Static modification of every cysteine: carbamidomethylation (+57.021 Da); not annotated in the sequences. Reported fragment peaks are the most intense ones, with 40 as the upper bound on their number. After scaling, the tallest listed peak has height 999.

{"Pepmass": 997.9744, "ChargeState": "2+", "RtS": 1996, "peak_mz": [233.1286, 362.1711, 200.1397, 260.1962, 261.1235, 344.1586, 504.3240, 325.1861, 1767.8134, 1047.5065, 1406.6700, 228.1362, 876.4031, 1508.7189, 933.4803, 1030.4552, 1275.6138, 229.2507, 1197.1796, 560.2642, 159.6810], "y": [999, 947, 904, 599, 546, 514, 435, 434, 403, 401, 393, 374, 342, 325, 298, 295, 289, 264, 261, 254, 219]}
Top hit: NLPYTMNNNSNNNMLLK
Estimated confidence: 0.99
Explained intensity: 79%
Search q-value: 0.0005
Measured neutral mass: 1993.934 Da
Labelled peaks:
y2 260.20
y4 504.32
y8 933.48
y9 1047.51
y11 1275.61
y12 1406.67
y15 1767.81
b2 228.14
b3 325.19
a2 200.14
int PY-CO 233.13
int PY 261.12
int PYT-H2O 344.16
int PYT 362.17

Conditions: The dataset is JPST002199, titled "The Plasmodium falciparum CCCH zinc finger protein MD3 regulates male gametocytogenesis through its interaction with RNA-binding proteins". Conditions of this sample: organism: Plasmodium falciparum. The proteins had been digested by trypsin. Fragmentation method: HCD.